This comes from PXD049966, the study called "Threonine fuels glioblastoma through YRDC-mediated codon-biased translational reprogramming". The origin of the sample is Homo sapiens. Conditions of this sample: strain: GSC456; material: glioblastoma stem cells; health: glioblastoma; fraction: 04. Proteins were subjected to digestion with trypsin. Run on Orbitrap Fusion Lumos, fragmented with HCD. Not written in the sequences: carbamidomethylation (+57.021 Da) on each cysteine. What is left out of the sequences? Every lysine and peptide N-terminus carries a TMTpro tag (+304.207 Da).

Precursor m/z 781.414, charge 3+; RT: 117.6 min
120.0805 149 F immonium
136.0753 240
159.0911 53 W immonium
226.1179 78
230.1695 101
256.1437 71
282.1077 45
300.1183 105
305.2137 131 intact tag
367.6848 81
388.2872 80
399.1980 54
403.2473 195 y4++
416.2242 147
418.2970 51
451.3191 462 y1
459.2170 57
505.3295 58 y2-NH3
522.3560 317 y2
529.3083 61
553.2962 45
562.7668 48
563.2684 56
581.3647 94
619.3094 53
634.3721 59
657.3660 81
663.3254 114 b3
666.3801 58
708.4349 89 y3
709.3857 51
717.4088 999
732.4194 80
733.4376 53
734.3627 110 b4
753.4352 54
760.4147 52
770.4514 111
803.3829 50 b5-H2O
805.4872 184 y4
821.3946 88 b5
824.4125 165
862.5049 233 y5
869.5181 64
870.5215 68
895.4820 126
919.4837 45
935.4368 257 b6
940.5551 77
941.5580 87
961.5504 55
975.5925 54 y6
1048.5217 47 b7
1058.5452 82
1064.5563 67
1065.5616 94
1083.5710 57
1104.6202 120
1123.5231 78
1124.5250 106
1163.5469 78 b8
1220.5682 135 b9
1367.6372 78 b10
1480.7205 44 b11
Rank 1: ENDASNIDGFLGPWAK
Certainty: very high
Alternatives: n/a
Monoisotopic mass: 2341.2200 Da
Explained intensity: 40%
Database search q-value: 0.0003
Protein match: Pre-mRNA-processing factor 17 (CDC40, O60508)
Organism: Homo sapiens
Observed mass: 2341.220 Da